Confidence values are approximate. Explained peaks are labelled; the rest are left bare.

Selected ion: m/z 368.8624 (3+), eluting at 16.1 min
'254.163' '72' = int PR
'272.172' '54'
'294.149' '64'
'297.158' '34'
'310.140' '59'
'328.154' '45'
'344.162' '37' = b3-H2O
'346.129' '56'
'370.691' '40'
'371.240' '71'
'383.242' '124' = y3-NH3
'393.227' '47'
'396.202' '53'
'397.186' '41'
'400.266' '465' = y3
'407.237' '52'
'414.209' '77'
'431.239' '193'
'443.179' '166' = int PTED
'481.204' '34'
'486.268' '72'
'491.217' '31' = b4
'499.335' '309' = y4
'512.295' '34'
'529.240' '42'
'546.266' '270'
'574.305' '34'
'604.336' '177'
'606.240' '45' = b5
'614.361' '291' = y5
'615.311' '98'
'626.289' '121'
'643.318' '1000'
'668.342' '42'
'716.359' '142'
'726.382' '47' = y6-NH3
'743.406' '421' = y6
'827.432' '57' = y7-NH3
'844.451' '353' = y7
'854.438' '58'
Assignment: YPTEDVPRK - 99%
Error: +3.8 ppm; Bonds covered: 5 of 8; Source protein: Large ribosomal subunit protein eL6 (RPL6, Q02878); Taxon: Homo sapiens; Specificity: one end was not made by the enzyme

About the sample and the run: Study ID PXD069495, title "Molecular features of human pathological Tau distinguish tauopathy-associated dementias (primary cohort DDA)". Material from Homo sapiens was analysed. Experimental condition: material: cerebral cortex; clinical group: Alzheimer disease; extract: sarkosyl-insoluble fraction. Proteolysis was carried out with trypsin. The experiment used timsTOF Pro as its mass spectrometer.